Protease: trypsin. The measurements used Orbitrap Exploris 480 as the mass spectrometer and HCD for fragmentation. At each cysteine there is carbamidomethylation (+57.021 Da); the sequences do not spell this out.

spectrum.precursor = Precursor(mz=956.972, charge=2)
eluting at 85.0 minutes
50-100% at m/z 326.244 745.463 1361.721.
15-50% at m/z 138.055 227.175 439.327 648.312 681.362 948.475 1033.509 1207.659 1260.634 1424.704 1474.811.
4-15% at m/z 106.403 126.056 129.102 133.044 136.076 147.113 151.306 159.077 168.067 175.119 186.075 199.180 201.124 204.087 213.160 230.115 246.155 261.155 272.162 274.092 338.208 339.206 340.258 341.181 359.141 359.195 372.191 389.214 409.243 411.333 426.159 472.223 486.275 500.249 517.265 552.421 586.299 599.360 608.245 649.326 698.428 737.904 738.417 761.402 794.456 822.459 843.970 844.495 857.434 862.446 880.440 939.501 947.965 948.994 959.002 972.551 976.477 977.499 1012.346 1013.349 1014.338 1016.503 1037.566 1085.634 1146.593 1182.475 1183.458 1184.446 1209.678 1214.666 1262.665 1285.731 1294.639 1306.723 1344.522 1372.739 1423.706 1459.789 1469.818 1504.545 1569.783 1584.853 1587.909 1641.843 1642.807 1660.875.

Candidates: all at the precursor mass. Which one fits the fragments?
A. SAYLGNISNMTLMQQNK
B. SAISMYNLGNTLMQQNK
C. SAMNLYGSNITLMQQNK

Candidate B, SAISMYNLGNTLMQQNK.

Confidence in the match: high
What each peak is: y1-18 129.10; imm. Y 136.08; y1 147.11; b2 159.08; y2 261.16; b3 272.16; b4-18 341.18; b4 359.20; y3-17 372.19; y3 389.21; b5-18 472.22; y4-17 500.25; y4 517.27; y5 648.31; y6 761.40; y7 862.45; b8 880.44; precursor-18(2+) 947.97; precursor-18(2+)+i 948.48; y8 976.48; y9-17 1016.50; y9 1033.51; y10 1146.59; y11 1260.63; y12 1423.71; y12+i 1424.70
Probably mixed in: LLVILPEANKNVYLSAR, charge 2, m/z 957.07; its peaks: y1 175.12; b2 227.18; y2 246.16; b3 326.24; b4 439.33; y12 1361.72; y13 1474.81